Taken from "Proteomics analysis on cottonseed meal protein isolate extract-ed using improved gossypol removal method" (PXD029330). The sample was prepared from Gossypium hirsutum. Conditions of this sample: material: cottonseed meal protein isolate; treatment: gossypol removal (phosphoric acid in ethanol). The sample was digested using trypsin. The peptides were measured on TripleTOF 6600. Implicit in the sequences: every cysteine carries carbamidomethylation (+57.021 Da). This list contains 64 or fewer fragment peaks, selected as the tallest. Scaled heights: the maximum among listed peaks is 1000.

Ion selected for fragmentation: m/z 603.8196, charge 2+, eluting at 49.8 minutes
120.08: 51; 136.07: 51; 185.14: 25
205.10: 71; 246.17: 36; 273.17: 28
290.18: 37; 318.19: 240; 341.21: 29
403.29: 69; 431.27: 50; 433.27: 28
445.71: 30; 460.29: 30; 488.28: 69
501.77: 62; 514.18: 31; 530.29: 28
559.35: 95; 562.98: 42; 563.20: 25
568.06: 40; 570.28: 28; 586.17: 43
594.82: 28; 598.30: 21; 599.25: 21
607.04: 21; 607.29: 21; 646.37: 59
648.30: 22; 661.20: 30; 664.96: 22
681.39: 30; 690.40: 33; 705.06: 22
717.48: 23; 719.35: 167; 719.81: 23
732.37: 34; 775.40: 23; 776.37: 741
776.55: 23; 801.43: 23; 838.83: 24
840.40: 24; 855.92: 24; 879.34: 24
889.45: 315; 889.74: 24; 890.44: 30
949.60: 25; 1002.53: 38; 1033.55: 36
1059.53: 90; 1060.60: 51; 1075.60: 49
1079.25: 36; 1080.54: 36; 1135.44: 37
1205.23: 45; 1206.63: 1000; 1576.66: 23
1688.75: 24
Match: FGIIGCAEIAR, high, 99%
PTMs: only the fixed ones | Theoretical neutral mass: 1205.6227 Da | Precursor error: +1.6 ppm | Explained intensity: 64% | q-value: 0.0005 | Measured neutral mass: 1205.625 Da
Peak assignments:
  1206.63 prec
  776.37 y7
  889.45 y8
  318.19 b3
  719.35 b7
  205.10 b2
  488.28 b5
  501.77 y9++
  120.08 imm F
  431.27 b4
  1002.53 y9
  290.18 a3
  460.29 a5
  594.82 prec-H2O++
  530.29 y10++
  648.30 b6